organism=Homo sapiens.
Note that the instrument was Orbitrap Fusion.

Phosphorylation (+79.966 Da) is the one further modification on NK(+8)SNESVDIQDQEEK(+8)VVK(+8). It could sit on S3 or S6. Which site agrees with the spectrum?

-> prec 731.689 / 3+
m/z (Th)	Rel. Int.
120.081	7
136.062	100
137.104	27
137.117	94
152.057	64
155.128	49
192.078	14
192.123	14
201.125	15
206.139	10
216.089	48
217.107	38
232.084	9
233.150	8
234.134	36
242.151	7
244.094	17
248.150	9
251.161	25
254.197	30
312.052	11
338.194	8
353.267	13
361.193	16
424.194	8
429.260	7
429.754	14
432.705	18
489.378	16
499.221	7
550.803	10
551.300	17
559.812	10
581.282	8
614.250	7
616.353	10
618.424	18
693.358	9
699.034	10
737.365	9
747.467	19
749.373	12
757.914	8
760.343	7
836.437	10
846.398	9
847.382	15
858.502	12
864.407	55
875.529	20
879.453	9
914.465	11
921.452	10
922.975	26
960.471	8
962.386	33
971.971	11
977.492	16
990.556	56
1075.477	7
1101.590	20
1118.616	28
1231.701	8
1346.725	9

Modification at S6 explains b3 at 338.194 and b5 at 581.282; modification at S3 does not. S6 bears the modification, and the peptide is NK(+8)SNES(ph)VDIQDQEEK(+8)VVK(+8).

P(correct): 0.99
Fragment assignments: 137.117 (y1-H2O), 155.128 (y1), 233.150 (b2-H2O), 234.134 (b2-NH3), 242.151 (internal IQ), 244.094 (internal NE), 251.161 (b2), 254.197 (y2), 338.194 (b3), 353.267 (y3), 429.260 (y7-H2O++), 429.754 (y7-NH3++), 432.705 (b8-H3PO4++), 489.378 (y4), 550.803 (y9-H2O++), 551.300 (y9-NH3++), 559.812 (y9++), 581.282 (b5), 616.353 (y10++), 618.424 (y5), 699.034 (parent-H3PO4+++), 747.467 (y6), 749.373 (b7-H3PO4), 757.914 (y13-H3PO4++), 858.502 (y7-NH3), 864.407 (b8-H3PO4), 875.529 (y7), 879.453 (y15-H3PO4++), 921.452 (b16-H3PO4++), 922.975 (y16-H3PO4++), 962.386 (b8), 971.971 (y16++), 977.492 (b9-H3PO4), 990.556 (y8), 1075.477 (b9), 1101.590 (y9-NH3), 1118.616 (y9), 1231.701 (y10), 1346.725 (y11)